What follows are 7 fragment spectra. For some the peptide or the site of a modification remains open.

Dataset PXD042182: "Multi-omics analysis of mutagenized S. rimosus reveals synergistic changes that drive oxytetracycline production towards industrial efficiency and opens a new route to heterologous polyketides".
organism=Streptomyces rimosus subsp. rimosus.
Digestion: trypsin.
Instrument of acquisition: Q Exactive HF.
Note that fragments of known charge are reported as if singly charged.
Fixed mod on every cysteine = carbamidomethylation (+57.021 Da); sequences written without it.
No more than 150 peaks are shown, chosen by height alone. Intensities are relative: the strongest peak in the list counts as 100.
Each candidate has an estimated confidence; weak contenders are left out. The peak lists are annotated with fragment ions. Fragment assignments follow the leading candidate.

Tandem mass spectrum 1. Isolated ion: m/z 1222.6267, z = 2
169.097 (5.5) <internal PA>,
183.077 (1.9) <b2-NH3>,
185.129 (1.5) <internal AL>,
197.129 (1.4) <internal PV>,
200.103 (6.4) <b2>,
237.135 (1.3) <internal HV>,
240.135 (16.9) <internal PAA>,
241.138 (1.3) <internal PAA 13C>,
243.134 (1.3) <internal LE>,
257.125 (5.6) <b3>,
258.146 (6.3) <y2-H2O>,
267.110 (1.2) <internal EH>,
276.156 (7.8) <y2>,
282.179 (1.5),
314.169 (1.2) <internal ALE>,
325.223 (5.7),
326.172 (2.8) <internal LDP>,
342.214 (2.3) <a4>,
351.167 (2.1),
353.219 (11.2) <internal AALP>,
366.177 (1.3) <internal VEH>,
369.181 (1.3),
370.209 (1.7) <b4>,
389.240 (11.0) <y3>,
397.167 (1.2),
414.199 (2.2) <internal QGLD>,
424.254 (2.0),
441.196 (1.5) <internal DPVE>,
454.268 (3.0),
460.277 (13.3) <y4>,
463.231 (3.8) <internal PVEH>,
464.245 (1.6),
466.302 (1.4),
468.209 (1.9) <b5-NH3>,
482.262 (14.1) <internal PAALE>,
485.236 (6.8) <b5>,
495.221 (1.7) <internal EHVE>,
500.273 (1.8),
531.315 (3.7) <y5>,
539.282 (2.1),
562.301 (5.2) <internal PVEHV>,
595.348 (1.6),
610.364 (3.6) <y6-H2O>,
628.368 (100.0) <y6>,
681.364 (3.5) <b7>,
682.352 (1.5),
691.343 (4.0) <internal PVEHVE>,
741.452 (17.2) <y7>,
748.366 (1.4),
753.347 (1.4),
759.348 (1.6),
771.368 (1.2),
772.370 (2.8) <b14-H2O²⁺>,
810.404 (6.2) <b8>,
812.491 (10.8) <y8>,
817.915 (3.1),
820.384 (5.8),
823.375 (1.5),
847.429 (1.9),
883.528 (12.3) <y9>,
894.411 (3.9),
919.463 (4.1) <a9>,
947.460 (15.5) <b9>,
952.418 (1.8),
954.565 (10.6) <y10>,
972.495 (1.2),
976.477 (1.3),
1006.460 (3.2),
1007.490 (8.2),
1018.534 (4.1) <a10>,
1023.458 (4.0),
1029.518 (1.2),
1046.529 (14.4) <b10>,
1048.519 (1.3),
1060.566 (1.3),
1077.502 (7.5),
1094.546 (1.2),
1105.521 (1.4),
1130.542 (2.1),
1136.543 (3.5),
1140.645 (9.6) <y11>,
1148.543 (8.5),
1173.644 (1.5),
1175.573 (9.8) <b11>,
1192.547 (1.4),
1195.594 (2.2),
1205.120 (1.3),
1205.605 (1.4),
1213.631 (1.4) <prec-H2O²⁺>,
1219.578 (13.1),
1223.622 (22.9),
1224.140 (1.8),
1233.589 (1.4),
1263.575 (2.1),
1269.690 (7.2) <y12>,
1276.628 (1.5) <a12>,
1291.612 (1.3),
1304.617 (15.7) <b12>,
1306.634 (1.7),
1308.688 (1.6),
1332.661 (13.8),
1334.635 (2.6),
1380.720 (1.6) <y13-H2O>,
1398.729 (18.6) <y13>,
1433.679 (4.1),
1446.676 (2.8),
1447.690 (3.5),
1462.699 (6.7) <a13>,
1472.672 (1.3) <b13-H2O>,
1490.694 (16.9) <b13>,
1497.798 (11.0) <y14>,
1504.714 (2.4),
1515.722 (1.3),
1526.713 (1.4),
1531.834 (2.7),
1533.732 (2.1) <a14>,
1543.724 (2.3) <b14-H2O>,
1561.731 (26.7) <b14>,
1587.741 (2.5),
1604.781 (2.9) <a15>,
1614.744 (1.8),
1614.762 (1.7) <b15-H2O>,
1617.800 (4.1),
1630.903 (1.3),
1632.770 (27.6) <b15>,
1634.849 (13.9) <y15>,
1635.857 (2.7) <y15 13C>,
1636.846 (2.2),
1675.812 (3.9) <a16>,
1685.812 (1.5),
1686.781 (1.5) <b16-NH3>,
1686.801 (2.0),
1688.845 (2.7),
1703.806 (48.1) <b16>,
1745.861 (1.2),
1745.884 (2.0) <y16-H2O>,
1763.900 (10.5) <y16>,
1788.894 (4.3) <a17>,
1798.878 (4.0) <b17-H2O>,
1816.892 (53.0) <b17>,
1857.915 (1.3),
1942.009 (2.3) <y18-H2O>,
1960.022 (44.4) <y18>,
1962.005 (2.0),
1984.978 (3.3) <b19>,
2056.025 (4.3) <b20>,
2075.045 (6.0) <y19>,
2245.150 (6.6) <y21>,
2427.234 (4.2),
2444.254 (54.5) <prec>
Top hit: AQGLDPVEHVEEWAAALPAALEK, 0.99
Precursor mass error: +0.2 ppm
Cleavages seen: 19 of 22

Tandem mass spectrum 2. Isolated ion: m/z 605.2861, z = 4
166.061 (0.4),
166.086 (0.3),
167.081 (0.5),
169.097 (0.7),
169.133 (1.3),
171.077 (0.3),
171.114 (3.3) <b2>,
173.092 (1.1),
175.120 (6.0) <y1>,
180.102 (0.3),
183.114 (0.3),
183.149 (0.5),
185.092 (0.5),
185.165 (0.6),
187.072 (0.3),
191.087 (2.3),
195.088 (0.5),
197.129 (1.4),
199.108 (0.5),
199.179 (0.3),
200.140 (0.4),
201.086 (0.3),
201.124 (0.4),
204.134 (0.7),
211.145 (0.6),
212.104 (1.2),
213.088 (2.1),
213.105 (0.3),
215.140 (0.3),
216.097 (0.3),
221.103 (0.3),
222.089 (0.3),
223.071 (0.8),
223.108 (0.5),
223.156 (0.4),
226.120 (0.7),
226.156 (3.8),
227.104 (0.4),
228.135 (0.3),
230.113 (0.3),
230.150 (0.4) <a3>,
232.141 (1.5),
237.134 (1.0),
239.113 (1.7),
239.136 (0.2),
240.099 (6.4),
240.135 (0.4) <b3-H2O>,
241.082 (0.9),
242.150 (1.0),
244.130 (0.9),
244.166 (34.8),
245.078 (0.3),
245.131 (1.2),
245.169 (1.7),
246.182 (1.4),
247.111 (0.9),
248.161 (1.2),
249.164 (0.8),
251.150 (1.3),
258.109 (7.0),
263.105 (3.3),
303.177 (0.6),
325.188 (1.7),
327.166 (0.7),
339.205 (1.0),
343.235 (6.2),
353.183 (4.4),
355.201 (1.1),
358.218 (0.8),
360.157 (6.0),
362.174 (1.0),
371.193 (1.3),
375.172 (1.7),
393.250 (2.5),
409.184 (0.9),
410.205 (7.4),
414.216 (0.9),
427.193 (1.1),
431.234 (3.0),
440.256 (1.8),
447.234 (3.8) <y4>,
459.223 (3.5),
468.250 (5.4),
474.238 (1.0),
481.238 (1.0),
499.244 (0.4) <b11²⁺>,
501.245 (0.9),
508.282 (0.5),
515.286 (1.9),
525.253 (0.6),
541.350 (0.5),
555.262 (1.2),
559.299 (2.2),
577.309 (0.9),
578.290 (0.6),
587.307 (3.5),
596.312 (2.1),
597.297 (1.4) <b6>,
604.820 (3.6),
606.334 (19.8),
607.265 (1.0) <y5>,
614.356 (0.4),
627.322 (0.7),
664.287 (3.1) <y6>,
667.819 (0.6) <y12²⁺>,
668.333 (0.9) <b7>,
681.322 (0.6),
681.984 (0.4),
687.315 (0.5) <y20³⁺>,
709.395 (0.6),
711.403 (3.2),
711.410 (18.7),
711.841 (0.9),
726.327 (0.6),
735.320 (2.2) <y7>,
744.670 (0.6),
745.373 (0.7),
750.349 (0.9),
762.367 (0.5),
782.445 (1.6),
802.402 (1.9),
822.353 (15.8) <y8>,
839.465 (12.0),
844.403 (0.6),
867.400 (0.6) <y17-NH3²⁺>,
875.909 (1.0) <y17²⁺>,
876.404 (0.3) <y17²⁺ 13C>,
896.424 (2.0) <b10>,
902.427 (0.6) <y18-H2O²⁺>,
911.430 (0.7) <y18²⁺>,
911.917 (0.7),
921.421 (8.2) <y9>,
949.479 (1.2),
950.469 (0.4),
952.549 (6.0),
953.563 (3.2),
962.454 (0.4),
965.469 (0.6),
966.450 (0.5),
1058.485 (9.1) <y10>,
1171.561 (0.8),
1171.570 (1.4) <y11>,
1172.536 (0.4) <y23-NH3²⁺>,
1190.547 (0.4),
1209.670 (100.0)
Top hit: GLSTHTAGGNTSYLHVSAGCGTNR, 0.90
Precursor mass error: +0.4 ppm
Cleavages seen: 16 of 23

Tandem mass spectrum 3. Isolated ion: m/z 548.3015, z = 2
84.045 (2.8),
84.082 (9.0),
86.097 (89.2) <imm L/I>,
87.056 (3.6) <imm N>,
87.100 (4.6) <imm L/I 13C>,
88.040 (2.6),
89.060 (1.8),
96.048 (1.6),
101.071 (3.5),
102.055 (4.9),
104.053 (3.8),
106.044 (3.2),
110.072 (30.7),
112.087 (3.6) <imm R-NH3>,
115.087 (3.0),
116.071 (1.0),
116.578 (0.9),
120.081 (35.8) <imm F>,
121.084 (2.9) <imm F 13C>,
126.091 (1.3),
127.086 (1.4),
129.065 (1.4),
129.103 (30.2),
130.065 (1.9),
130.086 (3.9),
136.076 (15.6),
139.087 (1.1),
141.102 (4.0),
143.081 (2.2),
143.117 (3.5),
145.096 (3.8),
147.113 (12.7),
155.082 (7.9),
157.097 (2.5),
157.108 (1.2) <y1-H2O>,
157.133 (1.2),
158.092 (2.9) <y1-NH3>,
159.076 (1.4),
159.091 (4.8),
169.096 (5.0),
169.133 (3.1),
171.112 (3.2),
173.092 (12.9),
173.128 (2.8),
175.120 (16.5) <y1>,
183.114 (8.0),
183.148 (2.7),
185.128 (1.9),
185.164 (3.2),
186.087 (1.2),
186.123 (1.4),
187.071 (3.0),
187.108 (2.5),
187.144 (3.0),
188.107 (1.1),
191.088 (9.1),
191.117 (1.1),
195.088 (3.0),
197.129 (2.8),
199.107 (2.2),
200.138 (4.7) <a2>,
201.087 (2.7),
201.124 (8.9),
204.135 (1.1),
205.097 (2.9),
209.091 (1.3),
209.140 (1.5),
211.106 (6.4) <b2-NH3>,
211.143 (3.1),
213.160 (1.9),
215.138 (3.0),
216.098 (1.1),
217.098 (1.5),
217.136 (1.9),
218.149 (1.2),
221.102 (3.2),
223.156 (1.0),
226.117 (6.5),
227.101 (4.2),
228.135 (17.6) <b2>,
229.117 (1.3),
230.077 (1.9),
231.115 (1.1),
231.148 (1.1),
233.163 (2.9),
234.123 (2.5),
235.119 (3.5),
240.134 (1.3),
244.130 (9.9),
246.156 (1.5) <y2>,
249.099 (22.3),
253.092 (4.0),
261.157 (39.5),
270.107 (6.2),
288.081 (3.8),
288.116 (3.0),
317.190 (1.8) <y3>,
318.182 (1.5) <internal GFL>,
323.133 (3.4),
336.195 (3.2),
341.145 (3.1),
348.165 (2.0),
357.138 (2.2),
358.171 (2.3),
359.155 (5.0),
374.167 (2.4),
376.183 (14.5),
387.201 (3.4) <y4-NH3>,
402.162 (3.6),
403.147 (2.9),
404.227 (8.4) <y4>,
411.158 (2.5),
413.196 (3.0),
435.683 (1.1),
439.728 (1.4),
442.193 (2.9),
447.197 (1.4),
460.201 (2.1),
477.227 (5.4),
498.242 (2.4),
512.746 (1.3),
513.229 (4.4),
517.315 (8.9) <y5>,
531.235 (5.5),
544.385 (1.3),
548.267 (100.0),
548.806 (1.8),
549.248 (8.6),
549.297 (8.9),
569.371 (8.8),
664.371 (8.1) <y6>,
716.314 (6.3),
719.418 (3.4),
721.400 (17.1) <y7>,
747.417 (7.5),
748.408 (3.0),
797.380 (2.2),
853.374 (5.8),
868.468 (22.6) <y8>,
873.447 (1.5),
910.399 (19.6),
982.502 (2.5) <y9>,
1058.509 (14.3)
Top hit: LNFGFLSAAR, 0.99
Precursor mass error: +1.1 ppm
Cleavages seen: 9 of 9

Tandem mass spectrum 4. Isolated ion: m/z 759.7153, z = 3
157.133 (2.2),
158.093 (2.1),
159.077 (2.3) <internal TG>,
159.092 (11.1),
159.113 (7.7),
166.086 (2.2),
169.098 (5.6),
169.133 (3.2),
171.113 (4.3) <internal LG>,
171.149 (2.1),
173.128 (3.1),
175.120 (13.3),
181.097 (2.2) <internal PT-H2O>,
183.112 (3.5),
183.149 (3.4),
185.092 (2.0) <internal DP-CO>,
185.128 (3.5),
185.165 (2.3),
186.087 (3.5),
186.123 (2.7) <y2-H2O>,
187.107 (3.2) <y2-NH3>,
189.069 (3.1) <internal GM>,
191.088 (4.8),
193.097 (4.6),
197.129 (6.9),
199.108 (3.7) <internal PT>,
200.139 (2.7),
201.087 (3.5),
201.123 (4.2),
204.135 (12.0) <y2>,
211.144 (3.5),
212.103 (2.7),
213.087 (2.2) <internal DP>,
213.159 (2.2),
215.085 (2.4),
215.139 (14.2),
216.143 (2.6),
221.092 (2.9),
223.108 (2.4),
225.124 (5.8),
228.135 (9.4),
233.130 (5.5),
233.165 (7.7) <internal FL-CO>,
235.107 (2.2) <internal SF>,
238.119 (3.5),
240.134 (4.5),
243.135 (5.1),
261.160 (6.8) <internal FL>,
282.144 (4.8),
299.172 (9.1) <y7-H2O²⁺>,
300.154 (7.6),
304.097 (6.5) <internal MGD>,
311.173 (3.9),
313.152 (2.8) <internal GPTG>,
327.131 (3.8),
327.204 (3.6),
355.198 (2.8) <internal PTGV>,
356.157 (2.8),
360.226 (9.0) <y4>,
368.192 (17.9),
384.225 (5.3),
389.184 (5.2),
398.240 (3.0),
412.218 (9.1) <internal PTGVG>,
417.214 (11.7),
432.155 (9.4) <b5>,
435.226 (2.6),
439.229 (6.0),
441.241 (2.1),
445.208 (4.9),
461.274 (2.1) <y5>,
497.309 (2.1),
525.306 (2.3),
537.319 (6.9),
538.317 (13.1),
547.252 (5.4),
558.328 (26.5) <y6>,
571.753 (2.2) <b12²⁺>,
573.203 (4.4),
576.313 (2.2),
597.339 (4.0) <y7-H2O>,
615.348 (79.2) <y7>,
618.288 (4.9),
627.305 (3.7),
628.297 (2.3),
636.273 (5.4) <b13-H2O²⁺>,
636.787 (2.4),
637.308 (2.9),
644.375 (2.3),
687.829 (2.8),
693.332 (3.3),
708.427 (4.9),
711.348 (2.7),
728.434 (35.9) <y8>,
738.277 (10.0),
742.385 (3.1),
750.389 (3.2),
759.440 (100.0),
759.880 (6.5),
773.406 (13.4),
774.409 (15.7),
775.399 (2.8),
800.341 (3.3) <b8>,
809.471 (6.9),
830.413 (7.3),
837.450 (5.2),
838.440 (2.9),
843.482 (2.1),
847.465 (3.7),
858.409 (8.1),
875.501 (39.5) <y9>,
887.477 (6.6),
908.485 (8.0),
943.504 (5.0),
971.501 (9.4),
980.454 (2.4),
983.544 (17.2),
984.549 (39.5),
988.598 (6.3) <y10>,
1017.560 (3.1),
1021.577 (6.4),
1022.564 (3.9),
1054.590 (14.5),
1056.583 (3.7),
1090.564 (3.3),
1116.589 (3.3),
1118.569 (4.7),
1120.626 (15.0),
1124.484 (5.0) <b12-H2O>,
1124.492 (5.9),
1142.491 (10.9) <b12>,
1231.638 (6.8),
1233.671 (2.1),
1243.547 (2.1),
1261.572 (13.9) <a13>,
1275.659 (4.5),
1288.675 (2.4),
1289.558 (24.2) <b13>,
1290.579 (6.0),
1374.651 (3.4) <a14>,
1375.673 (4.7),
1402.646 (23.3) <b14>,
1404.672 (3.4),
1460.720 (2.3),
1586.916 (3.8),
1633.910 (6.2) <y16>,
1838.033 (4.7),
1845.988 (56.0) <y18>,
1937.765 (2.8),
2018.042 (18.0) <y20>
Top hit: AGMGDPDRPTGSFLFLGPTGVGK, 0.99
Precursor mass error: -0.8 ppm
Cleavages seen: 13 of 22

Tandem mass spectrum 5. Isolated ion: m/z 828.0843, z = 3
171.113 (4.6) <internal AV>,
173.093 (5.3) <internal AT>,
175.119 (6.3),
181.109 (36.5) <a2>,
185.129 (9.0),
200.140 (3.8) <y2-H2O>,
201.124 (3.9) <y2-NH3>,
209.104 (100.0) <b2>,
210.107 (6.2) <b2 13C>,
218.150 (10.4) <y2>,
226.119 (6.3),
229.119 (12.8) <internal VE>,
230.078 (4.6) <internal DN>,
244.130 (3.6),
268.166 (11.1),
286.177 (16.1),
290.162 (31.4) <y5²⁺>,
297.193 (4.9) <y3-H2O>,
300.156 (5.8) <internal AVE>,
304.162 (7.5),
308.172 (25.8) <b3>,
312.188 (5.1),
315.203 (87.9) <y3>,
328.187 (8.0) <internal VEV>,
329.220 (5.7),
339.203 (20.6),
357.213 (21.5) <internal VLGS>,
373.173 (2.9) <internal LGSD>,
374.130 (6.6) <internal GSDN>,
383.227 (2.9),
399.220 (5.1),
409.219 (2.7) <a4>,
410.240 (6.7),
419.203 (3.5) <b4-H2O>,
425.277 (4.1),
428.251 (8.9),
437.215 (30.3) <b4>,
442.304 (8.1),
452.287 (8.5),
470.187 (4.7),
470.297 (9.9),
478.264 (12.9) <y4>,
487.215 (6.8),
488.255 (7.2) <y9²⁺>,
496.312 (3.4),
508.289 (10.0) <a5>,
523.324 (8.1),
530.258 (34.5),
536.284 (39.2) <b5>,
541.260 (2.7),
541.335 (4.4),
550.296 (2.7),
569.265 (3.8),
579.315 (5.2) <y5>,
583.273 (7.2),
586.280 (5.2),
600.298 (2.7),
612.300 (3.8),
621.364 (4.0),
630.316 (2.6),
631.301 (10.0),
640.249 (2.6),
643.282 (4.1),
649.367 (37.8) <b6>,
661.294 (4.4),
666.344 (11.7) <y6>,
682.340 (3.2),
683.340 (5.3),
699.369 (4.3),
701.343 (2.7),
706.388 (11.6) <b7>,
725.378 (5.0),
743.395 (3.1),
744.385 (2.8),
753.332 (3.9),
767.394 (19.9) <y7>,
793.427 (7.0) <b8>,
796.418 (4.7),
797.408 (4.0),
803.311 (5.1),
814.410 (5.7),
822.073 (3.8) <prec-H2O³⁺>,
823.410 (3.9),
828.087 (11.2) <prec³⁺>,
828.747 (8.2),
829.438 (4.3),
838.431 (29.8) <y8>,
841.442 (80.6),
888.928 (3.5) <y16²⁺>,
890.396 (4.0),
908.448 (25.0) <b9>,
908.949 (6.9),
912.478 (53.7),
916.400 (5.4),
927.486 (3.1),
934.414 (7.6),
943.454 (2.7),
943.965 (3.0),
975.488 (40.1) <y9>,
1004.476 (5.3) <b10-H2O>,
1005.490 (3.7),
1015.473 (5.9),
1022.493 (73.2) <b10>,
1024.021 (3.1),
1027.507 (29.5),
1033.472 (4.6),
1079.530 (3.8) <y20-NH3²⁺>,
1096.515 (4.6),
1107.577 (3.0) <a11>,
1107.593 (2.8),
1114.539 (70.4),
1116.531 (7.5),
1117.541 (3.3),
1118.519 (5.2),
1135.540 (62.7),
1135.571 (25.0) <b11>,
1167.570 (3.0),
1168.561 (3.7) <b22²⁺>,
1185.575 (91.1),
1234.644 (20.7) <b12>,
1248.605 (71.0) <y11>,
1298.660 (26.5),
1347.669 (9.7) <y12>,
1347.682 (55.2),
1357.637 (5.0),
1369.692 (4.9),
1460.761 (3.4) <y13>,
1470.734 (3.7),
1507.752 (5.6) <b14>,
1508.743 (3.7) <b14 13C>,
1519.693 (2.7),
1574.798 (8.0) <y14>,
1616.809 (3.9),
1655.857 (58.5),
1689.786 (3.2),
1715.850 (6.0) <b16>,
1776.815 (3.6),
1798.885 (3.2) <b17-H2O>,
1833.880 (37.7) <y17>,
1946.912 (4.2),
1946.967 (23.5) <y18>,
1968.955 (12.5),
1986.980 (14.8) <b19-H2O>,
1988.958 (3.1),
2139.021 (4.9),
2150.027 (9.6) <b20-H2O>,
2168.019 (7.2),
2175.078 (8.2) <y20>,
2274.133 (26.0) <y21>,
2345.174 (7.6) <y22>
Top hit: HAVEVLGSDNIVLCHATSTYPAK, 0.99
Precursor mass error: -0.5 ppm
Cleavages seen: 21 of 22

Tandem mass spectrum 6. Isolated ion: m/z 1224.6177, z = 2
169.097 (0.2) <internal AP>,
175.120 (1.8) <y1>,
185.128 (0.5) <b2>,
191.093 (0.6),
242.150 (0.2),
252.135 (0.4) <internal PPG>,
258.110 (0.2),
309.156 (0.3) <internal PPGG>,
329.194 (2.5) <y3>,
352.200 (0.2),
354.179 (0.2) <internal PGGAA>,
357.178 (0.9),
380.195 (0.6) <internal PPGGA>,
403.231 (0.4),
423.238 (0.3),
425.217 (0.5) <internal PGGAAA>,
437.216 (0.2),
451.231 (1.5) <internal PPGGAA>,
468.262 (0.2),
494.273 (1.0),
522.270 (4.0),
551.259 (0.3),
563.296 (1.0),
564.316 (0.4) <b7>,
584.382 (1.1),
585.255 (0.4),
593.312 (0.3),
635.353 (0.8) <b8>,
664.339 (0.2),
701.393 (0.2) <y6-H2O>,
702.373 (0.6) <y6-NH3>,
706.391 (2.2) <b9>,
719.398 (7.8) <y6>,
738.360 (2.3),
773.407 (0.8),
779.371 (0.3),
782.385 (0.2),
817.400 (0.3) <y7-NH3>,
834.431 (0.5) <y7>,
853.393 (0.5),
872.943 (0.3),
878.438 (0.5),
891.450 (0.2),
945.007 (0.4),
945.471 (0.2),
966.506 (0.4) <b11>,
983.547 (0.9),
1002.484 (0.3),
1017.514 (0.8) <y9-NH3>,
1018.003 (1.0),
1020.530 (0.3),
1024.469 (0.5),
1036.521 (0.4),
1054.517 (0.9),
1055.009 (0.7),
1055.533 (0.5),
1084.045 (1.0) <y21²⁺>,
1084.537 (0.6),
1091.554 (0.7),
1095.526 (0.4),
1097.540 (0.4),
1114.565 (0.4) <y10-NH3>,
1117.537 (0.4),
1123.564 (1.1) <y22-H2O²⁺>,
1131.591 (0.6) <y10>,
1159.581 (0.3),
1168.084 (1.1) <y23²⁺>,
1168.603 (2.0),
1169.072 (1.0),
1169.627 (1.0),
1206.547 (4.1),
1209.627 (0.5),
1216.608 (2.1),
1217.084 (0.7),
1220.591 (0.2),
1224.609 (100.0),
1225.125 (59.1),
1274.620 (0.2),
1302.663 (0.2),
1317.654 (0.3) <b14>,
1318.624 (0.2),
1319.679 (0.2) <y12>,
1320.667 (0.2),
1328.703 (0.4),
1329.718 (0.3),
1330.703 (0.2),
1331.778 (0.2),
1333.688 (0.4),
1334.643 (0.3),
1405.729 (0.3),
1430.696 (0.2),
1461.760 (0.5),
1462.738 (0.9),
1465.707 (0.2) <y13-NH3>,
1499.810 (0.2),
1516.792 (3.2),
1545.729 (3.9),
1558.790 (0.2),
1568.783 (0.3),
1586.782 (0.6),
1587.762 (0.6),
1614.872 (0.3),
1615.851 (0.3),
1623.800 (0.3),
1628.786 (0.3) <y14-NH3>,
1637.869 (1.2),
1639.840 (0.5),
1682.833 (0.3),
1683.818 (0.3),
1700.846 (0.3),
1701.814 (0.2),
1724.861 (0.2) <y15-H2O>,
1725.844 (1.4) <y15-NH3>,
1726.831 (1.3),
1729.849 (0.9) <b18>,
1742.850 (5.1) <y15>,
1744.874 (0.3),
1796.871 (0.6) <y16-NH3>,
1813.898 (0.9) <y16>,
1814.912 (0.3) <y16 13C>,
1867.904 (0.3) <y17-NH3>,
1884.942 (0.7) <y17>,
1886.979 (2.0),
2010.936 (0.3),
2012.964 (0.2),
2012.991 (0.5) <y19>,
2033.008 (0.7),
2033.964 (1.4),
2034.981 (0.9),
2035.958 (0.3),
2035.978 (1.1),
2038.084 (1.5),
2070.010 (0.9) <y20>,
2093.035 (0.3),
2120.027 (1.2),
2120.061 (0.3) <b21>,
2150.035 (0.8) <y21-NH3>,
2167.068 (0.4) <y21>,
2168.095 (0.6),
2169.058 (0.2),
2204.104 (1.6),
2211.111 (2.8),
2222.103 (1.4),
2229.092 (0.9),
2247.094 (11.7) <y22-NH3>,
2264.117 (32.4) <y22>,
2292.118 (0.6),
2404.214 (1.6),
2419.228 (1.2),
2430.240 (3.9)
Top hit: IAPPGGAAAPYYTSPSLDFSRPGR, 0.99
Precursor mass error: -1.0 ppm
Cleavages seen: 15 of 23

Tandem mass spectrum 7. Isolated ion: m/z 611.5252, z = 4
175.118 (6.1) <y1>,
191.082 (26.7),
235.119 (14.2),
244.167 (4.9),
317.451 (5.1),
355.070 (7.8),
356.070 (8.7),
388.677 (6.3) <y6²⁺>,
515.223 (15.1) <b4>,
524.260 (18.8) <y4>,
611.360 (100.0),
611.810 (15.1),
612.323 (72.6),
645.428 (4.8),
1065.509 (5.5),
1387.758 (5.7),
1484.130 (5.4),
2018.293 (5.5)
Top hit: NERDPHTPHHPHDPHDPHDR, 0.60